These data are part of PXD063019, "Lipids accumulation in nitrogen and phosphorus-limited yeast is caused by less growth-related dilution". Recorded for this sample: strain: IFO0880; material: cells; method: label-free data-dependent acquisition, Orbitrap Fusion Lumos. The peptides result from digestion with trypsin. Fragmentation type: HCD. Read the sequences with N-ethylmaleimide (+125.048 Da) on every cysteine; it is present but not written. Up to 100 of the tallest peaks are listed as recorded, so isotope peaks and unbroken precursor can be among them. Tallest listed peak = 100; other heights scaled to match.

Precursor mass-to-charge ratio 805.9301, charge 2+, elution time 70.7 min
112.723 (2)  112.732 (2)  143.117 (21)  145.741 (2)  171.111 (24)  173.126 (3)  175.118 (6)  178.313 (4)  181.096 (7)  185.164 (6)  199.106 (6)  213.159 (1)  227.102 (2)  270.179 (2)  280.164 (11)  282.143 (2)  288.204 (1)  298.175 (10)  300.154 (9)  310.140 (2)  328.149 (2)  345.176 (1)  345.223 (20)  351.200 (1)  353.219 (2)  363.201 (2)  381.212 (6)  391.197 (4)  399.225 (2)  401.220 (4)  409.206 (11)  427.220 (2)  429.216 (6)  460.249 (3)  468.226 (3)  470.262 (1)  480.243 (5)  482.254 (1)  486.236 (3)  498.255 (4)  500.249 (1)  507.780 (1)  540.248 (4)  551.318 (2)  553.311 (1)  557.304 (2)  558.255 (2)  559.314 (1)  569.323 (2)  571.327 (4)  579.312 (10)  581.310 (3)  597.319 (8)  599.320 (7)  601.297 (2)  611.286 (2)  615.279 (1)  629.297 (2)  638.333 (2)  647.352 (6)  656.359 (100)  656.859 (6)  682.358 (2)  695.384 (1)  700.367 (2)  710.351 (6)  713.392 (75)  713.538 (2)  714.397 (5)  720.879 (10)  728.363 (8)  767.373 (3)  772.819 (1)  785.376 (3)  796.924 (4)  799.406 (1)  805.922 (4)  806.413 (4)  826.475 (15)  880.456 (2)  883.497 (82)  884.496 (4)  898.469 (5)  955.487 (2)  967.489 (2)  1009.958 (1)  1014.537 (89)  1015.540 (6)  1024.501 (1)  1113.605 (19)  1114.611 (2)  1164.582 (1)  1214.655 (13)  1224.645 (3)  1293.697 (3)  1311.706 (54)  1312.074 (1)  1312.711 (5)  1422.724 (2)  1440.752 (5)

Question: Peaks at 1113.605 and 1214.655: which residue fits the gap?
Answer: The gap amounts to 101.050; the matching residue is threonine (T) at residue mass 101.048.

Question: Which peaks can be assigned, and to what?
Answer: 175.118 -> y1, 288.204 -> y2, 345.223 -> y3, 460.249 -> y4, 559.314 -> y5, 713.392 -> y7, 826.475 -> y8, 883.497 -> y9, 1014.537 -> y10, 507.780 -> y10^2, 1113.605 -> y11, 557.304 -> y11^2, 1214.655 -> y12, 1311.706 -> y13, 656.359 -> y13^2, 1440.752 -> y14, 720.879 -> y14^2, 171.111 -> b2, 300.154 -> b3, 498.255 -> b5, 597.319 -> b6, 728.363 -> b7, 785.376 -> b8, 898.469 -> b9, 955.487 -> b10, 695.384 -> y7-H2O, 599.320 -> y12-NH3^2, 1293.697 -> y13-H2O, 647.352 -> y13-H2O^2, 1422.724 -> y14-H2O, 282.143 -> b3-H2O, 480.243 -> b5-H2O, 579.312 -> b6-H2O, 710.351 -> b7-H2O, 767.373 -> b8-H2O, 880.456 -> b9-H2O, 143.117 -> a2, 470.262 -> a5, 569.323 -> a6, 700.367 -> a7, 796.924 -> prec-H2O^2, 181.096 -> internal PT-H2O, 199.106 -> internal PT, 227.102 -> internal EP, 280.164 -> internal PTV-H2O, 298.175 -> internal PTV, 310.140 -> internal EPT-H2O, 328.149 -> internal EPT, 401.220 -> internal VMGI, 427.220 -> internal VEPT, 429.216 -> internal PTVM, 486.236 -> internal PTVMG, 656.859 -> y13^2 M+1, 714.397 -> y7 M+1, 884.496 -> y9 M+1, 1015.540 -> y10 M+1, 1114.611 -> y11 M+1, 1312.711 -> y13 M+1

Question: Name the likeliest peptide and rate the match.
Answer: AVEPTVMGIGPVDGIR [very strong]